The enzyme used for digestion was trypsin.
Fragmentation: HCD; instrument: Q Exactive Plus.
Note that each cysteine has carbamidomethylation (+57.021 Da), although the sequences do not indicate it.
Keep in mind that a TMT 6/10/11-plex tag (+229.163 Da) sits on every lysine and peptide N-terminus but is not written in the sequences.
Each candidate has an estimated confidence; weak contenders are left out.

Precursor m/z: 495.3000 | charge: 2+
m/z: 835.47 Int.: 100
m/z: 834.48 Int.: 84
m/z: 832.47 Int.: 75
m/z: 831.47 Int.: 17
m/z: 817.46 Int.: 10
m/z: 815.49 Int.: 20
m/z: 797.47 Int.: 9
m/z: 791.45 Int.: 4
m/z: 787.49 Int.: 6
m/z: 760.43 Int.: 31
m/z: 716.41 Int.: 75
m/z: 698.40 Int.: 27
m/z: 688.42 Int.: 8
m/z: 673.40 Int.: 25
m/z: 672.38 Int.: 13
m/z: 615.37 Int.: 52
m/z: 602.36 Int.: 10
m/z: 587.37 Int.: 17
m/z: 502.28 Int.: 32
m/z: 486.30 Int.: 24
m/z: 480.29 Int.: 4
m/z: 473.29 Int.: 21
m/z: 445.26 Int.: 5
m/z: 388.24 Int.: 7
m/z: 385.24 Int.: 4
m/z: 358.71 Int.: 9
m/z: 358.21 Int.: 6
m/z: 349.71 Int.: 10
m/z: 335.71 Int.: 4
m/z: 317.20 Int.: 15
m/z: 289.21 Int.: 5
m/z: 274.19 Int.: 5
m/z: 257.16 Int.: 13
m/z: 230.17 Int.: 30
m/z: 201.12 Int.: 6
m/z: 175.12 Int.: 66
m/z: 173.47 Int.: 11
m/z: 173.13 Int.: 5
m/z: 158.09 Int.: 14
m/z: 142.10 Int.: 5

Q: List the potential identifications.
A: SAGGLTVR
Probability correct: 99%

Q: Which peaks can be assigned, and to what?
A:
158.09  y1-NH3+
173.13  int. TV-CO
175.12  y1+
201.12  int. TV
230.17  cleaved tag
257.16  y2-NH3+
274.19  y2+
289.21  a1+
317.20  b1+
358.21  y3-NH3+
388.24  b2+
445.26  b3+
486.30  parent-H2O++
502.28  b4+
587.37  a5+
602.36  y6+
615.37  b5+
673.40  y7+
688.42  a6+
698.40  b6-H2O+
716.41  b6+
787.49  a7+
797.47  b7-H2O+
815.49  b7+